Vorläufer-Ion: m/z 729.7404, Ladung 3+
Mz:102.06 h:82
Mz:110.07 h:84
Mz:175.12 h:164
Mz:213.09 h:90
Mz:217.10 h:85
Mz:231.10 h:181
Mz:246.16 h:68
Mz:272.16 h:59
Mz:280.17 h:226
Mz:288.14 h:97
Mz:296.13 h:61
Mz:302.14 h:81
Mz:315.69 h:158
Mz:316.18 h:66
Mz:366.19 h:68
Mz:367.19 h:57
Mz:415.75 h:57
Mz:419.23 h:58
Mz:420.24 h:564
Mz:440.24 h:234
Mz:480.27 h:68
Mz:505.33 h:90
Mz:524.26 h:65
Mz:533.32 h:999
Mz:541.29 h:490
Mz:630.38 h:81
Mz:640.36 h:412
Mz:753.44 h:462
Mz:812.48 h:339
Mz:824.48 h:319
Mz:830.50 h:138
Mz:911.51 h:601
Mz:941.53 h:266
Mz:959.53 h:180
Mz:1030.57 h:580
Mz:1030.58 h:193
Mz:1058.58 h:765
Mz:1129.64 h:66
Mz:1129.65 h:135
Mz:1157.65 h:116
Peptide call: (itraq8)-DLPVTEAVFSALVTGHAR [very strong, 99%]
Chemical formula: C91[13C]7H159N26[15N]O29
Mass error: -0.4 ppm
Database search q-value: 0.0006
Protein: Leucine-rich PPR motif-containing protein, mitochondrial (LRPPRC, P42704)
Position in protein: 227-244
Precursor neutral mass: 2186.199 Da
Stretches of unproven order: V4-T5, G15-H16
Marked peaks:
m/z 102.06: imm(E)
m/z 110.07: imm(H)
m/z 175.12: y1
m/z 213.09: internal TE-18
m/z 231.10: internal TE
m/z 246.16: y2
m/z 272.16: internal SAL
m/z 302.14: internal TEA
m/z 366.19: y3-17
m/z 420.24: b1
m/z 440.24: y4
m/z 505.33: a2
m/z 524.26: y5-17
m/z 533.32: b2
m/z 541.29: y5
m/z 630.38: b3
m/z 640.36: y6
m/z 753.44: y7
m/z 812.48: b5-18
m/z 824.48: y8
m/z 830.50: b5
m/z 911.51: y9
m/z 941.53: b6-18
m/z 959.53: b6
m/z 1030.57: b7
m/z 1058.58: y10
m/z 1129.64: b8
m/z 1157.65: y11

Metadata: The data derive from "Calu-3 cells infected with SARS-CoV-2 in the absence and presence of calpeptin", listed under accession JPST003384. Sampled organism(s): Homo sapiens. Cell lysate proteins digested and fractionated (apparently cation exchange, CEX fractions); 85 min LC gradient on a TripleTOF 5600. The sample: strain: Calu-3; material: cells. Digestion protease: trypsin. Note that the instrument was TripleTOF 5600.